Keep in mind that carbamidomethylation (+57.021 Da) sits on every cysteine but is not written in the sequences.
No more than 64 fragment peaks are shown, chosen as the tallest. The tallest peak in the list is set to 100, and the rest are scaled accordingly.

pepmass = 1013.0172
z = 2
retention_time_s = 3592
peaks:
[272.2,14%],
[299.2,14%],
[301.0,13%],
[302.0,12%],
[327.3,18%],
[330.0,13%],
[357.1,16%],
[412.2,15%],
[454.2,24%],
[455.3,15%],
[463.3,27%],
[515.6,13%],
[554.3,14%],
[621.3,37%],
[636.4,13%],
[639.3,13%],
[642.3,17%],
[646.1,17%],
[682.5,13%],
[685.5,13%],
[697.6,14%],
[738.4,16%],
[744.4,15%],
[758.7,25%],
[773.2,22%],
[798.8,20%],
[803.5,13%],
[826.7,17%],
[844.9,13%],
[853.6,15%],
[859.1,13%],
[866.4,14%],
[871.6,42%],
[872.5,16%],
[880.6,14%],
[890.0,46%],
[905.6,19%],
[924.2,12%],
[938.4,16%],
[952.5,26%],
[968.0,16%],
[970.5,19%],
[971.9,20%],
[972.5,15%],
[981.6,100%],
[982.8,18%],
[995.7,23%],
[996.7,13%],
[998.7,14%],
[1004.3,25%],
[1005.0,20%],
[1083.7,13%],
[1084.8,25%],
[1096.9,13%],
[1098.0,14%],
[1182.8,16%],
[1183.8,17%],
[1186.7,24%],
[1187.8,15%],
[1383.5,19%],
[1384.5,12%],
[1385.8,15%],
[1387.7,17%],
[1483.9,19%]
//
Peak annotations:
y5	463.3
y7 +GT	621.3
y9 +LH	871.6
y10 +V	970.5
y11 +L	1083.7
y12 +V	1182.8
b4	301.0
b5-18	412.2
b14-17	1387.7
a8	744.4
parent-18^2	1004.3
y9+i	872.5
Peptide candidates:
1. GADGEIDNAVLVLHGTTGTGK 90%
Error: +1.2 ppm | Residues the ladder does not order: G1-G4, E5-A9, L13-H14, G15-T16, T17-K21

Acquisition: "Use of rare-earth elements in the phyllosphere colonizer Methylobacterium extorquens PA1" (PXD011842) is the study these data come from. Sample source (organism): Methylorubrum extorquens PA1. Recorded for this sample: strain: PA1; material: bacterial cells. The sample was digested using trypsin. These are HCD spectra acquired on Orbitrap Fusion. Expect fragment mass errors of up to 0.5 m/z.